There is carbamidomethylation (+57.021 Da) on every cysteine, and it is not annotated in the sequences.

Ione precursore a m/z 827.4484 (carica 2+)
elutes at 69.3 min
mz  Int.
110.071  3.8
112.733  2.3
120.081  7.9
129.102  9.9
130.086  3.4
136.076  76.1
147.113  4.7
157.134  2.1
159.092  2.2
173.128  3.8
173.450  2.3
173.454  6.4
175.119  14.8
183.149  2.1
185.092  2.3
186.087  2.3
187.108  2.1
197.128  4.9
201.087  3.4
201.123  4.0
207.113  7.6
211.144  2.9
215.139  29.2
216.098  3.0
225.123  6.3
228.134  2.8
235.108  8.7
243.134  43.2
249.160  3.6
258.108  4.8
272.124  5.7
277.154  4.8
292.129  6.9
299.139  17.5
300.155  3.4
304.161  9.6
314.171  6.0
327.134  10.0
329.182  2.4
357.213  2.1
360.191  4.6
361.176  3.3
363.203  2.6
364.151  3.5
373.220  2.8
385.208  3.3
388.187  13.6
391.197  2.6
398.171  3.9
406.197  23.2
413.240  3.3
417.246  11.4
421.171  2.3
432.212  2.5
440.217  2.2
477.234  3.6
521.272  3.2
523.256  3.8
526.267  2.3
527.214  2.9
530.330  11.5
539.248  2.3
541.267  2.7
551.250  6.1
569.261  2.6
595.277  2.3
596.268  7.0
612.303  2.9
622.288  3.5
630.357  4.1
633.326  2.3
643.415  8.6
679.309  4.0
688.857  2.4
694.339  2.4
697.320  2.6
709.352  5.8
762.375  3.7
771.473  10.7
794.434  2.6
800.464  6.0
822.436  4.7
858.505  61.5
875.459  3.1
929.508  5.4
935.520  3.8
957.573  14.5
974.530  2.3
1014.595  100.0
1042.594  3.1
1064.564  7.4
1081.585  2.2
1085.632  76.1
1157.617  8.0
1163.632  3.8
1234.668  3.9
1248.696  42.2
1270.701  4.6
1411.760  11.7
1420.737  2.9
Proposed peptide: ELYYAGVSQILIER - secure, 99%
Mass error: +2.9 ppm | Matched intensity: 71% | Bond coverage: 12 of 13 | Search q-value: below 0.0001 | Species: Sulfurospirillum multivorans | Observed mass: 1652.882 Da
Ions assigned:
mz,ion
136.076,immonium Y
175.119,y1
187.108,int(VS)
215.139,a2
216.098,int(SQ)
225.123,b2-H2O
228.134,int(AGV)
243.134,b2
249.160,int(LY-CO)
277.154,int(LY)
299.139,int(YY-CO)
304.161,y2
327.134,int(YY)
329.182,int(SQI)
388.187,b3-H2O
391.197,int(YAGV)
398.171,int(YYA)
406.197,b3
417.246,y3
440.217,int(LYY)
530.330,y4
541.267,a4
551.250,b4-H2O
569.261,b4
622.288,b5-H2O
643.415,y5
679.309,b6-H2O
697.320,b6
771.473,y6
858.505,y7
957.573,y8
1014.595,y9
1085.632,y10
1248.696,y11
1411.760,y12
Apparently also in the isolation window: YAGEAVELIIGDYNK/2 at m/z 827.92, with y1 147.113, b2 235.108, b3 292.129, b4 421.171, y4 539.248, y5 596.268, y6 709.352, y7 822.436, y8 935.520, y9 1064.564, y10 1163.632, y11 1234.668, y13 1420.737

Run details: Organisms in this study: Sulfurospirillum multivorans and Sulfurospirillum cavolei NBRC 109482. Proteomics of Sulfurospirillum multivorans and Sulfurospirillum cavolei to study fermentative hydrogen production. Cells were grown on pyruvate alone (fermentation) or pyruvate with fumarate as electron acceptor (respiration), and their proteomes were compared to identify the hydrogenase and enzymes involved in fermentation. Conditions of this sample: material: cells; extract: crude extract, short SDS gel cleanup. The protease used was trypsin. Note that the data were acquired on Orbitrap Fusion with HCD fragmentation.